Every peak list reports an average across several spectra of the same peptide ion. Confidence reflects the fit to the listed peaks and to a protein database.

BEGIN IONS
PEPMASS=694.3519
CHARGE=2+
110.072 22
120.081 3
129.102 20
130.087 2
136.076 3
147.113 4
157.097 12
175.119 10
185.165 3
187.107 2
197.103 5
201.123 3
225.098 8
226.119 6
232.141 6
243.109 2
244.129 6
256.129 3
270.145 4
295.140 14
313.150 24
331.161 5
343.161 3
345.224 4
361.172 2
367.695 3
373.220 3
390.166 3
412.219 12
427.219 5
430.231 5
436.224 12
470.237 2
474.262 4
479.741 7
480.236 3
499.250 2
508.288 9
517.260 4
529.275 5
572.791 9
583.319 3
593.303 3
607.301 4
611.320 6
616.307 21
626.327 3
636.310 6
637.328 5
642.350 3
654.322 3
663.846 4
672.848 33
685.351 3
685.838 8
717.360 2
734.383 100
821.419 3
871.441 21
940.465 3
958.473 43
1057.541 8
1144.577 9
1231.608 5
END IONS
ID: [Carbamyl]-LSSVSHPEYIGR, probability 99%
Modifications: carbamylation on the N-terminus; Formula: C60H94N18O20; Calculated mass: 1386.6892 Da; Bond coverage: 11 of 11; Protein match: Uncharacterized protein YbiB (ybiB, P30177); Position in protein: 199-210; Taxon: Escherichia coli; Stretches of unproven order: none
Marked peaks: y6 at 734.383, y8 at 958.473, b3-H2O at 313.150, immonium H at 110.072, y7 at 871.441, y11 2+ at 616.307, a1 at 129.102, y7 2+ at 436.224, b1 at 157.097, b4-H2O at 412.219, y1 at 175.119, y10 2+ at 572.791, y4 at 508.288, y10 at 1144.577, internal SH at 225.098, y9 at 1057.541, prec-NH3 2+ at 685.838, y8 2+ at 479.741, b6-H2O at 636.310, y2 at 232.141, b2-H2O at 226.119, b2 at 244.129, b3 at 331.161, y7-H2O 2+ at 427.219, y11 at 1231.608, y9 2+ at 529.275, y5 at 637.328, b4 at 430.231, internal SH-CO at 197.103, b11 2+ at 607.301, b5 at 517.260, y3 at 345.224, immonium Y at 136.076, y8 2+ isotope at 480.236, prec-H2O 2+ at 685.351, b6 at 654.322, y8-H2O at 940.465, y6 2+ at 367.695, a6 at 626.327, internal PEY at 390.166, internal SSVS at 361.172, internal SV at 187.107, y6-NH3 at 717.360, b5-H2O at 499.250

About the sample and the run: Sample origin: Escherichia coli. The experiment used HCD for fragmentation.